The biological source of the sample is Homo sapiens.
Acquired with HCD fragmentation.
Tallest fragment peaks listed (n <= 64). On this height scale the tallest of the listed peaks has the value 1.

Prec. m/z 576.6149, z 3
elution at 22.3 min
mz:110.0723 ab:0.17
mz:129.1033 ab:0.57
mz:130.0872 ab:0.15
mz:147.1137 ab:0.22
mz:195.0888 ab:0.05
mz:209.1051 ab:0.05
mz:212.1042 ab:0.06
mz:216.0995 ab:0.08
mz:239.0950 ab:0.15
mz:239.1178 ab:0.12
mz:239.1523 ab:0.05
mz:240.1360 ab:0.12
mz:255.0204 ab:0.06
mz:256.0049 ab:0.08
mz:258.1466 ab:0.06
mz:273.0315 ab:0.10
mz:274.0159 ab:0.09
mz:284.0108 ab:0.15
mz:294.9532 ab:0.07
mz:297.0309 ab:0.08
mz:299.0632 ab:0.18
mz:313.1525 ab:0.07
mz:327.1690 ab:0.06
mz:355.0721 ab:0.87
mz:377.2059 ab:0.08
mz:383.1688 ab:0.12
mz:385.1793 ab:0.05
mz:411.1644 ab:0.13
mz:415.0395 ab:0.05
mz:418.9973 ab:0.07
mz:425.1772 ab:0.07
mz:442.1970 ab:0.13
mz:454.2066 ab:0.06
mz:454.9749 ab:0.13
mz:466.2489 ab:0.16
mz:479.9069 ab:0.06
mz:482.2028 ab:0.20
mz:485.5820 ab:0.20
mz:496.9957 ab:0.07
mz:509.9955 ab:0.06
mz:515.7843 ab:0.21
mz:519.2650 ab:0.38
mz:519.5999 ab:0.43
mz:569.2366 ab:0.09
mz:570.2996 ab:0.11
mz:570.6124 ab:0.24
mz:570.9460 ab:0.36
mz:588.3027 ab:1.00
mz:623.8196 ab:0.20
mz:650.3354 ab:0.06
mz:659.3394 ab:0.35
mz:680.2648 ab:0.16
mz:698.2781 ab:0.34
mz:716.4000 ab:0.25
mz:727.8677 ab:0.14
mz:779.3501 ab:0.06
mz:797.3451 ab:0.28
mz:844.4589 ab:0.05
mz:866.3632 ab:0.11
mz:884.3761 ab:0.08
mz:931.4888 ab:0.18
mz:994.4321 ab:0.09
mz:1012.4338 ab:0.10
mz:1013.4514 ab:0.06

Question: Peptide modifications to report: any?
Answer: No, nothing to report.

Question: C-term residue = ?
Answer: The residue is lysine (K).

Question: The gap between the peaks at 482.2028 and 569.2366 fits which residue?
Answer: The separation is 87.0338, consistent with serine (S) at residue mass 87.0320.

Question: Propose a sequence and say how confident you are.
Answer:
1. GDTHASEVSQKPNTEK (0.99)

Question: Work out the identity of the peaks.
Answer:
588.3027 y5
129.1033 y1-H2O
519.5999 y14+++ M+1
519.2650 y14+++
570.9460 precursor-NH3+++
659.3394 y12++
698.2781 b7
797.3451 b8
716.4000 y6
570.6124 precursor-H2O+++
147.1137 y1
515.7843 y9++
623.8196 y11++
482.2028 b5
485.5820 y13+++
931.4888 y8
110.0723 imm. H
466.2489 y8++
680.2648 b7-H2O
130.0872 y1-NH3
727.8677 y13++
411.1644 b4
442.1970 int PNTE
383.1688 a4
239.1178 int TH
866.3632 b9-H2O
1012.4338 b10
994.4321 b10-H2O
569.2366 b6
884.3761 b9
377.2059 y3
216.0995 int SQ
425.1772 int DTHA
313.1525 int PNT
212.1042 int PN
454.2066 a5
650.3354 y12-H2O++
258.1466 y2-H2O
209.1051 int HA
844.4589 y7